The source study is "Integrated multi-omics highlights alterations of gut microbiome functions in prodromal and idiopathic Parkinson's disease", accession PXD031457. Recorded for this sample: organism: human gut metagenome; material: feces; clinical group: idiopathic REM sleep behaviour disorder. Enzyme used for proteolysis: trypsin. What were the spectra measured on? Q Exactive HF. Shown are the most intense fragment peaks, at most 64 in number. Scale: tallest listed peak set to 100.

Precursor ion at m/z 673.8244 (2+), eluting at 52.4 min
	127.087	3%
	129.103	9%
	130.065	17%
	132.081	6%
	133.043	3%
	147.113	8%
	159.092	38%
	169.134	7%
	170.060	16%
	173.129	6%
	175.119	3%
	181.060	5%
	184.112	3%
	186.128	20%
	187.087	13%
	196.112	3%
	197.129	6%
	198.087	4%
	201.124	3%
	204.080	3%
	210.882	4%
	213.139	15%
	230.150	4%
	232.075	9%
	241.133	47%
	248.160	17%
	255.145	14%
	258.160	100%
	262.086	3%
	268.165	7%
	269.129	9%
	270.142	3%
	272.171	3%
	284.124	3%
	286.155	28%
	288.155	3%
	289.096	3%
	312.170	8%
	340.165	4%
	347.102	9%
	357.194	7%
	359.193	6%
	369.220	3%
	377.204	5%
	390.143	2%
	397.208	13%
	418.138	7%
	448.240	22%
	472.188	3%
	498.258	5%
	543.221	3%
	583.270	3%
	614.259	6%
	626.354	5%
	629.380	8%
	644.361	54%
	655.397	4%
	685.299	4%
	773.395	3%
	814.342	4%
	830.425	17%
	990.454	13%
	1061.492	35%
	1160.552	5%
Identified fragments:
y1	147.113
y2	248.160
y3	377.204
y4	448.240
y6	644.361
y8	830.425
y9	990.454
y10	1061.492
y11	1160.552
b2	286.155
b3	357.194
y1-18	129.103
y2-18	230.150
y3-18	359.193
y6-18	626.354
a2	258.160
int(PV-28)	169.134
int(PV)	197.129
int(AC(+57.02)-28)	204.080
int(AC(+57.02))	232.075
int(PVA)	268.165
int(GEP)	284.124
int(AC(+57.02)G)	289.096
int(C(+57.02)GE)	347.102
int(EPVA)	397.208
int(AC(+57.02)GE)	418.138
int(PVAET)	498.258
imm(C(cam))	133.043
imm(W)	159.092
First choice: WVAC(+57.02)GEPVAETK [99%]
Theoretical neutral mass: 1345.6336 Da
Matched intensity: 64%
Backbone bonds with an ion: 9 of 11
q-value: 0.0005
Measured neutral mass: 1345.634 Da